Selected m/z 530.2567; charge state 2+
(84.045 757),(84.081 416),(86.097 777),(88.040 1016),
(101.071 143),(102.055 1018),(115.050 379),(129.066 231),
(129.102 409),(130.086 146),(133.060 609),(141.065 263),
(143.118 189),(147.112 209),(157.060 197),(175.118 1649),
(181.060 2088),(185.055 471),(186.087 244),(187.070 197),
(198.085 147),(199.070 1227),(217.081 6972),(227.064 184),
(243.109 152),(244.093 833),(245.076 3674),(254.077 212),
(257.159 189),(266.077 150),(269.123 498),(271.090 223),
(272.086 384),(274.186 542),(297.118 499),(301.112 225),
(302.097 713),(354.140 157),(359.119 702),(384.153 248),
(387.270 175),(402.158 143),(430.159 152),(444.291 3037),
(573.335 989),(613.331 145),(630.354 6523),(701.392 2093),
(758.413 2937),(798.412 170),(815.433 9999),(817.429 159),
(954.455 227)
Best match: DQ(deam)GGAGEGLVR
ID confidence: almost certain
Formula: C42H70N14O18; Calculated monoisotopic mass: 1058.4993 Da; Precursor mass error: -0.4 ppm; Cleavages seen: 9 of 10; Precursor neutral mass: 1058.499 Da
Ion assignments:
m/z 175.118: y1
m/z 274.186: y2
m/z 387.270: y3
m/z 444.291: y4
m/z 573.335: y5
m/z 630.354: y6
m/z 701.392: y7
m/z 758.413: y8
m/z 815.433: y9
m/z 245.076: b2
m/z 302.097: b3
m/z 359.119: b4
m/z 430.159: b5
m/z 257.159: y2-NH3
m/z 613.331: y6-NH3
m/z 798.412: y9-NH3
m/z 227.064: b2-H2O
m/z 88.040: a1
m/z 217.081: a2
m/z 402.158: a5
m/z 101.071: int(GA-CO)
m/z 115.050: int(GG)
m/z 129.066: int(GA)
m/z 186.087: int(GGA)
m/z 187.070: int(Q(deam)G)
m/z 243.109: int(GGAG)
m/z 244.093: int(Q(deam)GG)
m/z 84.045: immonium E-H2O
m/z 86.097: immonium L/I
m/z 102.055: immonium E

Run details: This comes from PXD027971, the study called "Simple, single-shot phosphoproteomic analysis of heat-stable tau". Species in the dataset: Macaca mulatta and Rattus norvegicus. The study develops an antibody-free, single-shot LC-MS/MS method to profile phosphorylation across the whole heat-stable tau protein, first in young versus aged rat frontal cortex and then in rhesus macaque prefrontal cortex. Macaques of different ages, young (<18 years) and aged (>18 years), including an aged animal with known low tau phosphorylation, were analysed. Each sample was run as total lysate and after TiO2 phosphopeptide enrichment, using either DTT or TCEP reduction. The sample: material: dorsolateral prefrontal cortex; time: 15.5 years of age; age group: young; extract: heat-stable fraction, total lysate (unenriched). Proteolysis: trypsin. Acquired on Q Exactive.